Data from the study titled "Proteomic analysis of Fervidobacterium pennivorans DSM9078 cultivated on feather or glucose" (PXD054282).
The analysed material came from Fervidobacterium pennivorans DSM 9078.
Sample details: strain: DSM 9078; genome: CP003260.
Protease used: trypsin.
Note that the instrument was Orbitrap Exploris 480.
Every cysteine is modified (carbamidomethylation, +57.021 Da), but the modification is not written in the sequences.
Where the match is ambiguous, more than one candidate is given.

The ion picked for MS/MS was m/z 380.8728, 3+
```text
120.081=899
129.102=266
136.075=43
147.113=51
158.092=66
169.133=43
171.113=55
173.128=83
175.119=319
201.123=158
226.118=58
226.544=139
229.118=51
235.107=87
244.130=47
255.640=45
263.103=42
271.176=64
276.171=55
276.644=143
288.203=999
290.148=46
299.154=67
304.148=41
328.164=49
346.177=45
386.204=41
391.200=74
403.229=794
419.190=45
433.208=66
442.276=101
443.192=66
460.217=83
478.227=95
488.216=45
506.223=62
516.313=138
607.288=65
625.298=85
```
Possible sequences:
1. FKDFSIDLR	0.98
PTMs: none | Chemical formula: C53H81N13O15 | Source protein: Zn-dependent protease-like protein (Ferpe_1909, H9UEL5) | Residues whose order the peaks leave open: F1-K2, F4-S5
Fragment ions:
```text
120.081=899 (F immonium)
129.102=266 (unassigned)
136.075=43 (unassigned)
147.113=51 (unassigned)
158.092=66 (y1-NH3)
169.133=43 (unassigned)
171.113=55 (unassigned)
173.128=83 (internal SI-CO)
175.119=319 (y1)
201.123=158 (internal SI)
226.118=58 (unassigned)
226.544=139 (unassigned)
229.118=51 (internal ID)
235.107=87 (internal FS)
244.130=47 (internal KD)
255.640=45 (unassigned)
263.103=42 (internal DF)
271.176=64 (y2-NH3)
276.171=55 (b2)
276.644=143 (unassigned)
288.203=999 (y2)
290.148=46 (unassigned)
299.154=67 (unassigned)
304.148=41 (b5-H2O++)
328.164=49 (unassigned)
346.177=45 (unassigned)
386.204=41 (y3-NH3)
391.200=74 (b3)
403.229=794 (y3)
419.190=45 (unassigned)
433.208=66 (unassigned)
442.276=101 (unassigned)
443.192=66 (unassigned)
460.217=83 (unassigned)
478.227=95 (internal KDFS)
488.216=45 (unassigned)
506.223=62 (unassigned)
516.313=138 (y4)
607.288=65 (b5-H2O)
625.298=85 (b5)
```